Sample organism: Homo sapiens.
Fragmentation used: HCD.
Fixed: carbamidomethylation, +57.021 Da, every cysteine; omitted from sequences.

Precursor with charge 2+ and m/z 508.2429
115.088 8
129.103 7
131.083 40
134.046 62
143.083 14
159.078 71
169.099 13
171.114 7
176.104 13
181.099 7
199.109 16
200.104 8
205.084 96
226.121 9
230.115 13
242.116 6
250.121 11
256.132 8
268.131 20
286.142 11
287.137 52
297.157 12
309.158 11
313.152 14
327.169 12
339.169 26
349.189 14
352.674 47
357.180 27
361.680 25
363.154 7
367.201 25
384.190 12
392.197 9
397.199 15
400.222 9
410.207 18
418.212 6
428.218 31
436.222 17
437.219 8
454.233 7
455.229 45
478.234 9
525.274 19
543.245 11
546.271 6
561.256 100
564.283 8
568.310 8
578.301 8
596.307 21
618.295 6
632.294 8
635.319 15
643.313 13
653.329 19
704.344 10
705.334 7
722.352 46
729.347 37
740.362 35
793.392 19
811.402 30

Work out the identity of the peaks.
134.046 y1+ +D | 205.084 y2+ +A | 363.154 y4+ +SA | 561.256 y6+ +PT | 632.294 y7+ +A | 729.347 y8+ +P | 159.078 b2+ +SA | 287.137 b3+ +Q | 384.190 b4+ +P | 455.229 b5+ +A | 653.329 b7+ +PT | 740.362 b8+ +S | 811.402 b9+ +A | 543.245 y6-H2O+ | 437.219 b5-H2O+ | 635.319 b7-H2O+ | 722.352 b8-H2O+ | 793.392 b9-H2O+ | 131.083 a2+ | 115.088 int(AA-CO) | 143.083 int(AA) | 169.099 int(PA) | 171.114 int(PT-CO) | 181.099 int(PT-H2O) | 199.109 int(PT) | 200.104 int(AQ) | 226.121 int(QP) | 230.115 int(SAA) | 268.131 int(PTS-H2O) | 286.142 int(PTS) | 297.157 int(AQP) | 357.180 int(APTS) | 367.201 int(PAPT) | 428.218 int(PTSAA) | 454.233 int(PAPTS) | 525.274 int(PAPTSA)

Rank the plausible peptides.
SAQPAPTSAAD 99%

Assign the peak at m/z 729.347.
The peak at m/z 729.347 belongs to y8+, i.e. the last 8 residues (PAPTSAAD), charge 1+.

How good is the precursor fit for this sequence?
The theoretical m/z is 508.2382, which gives an error of +9.3 ppm.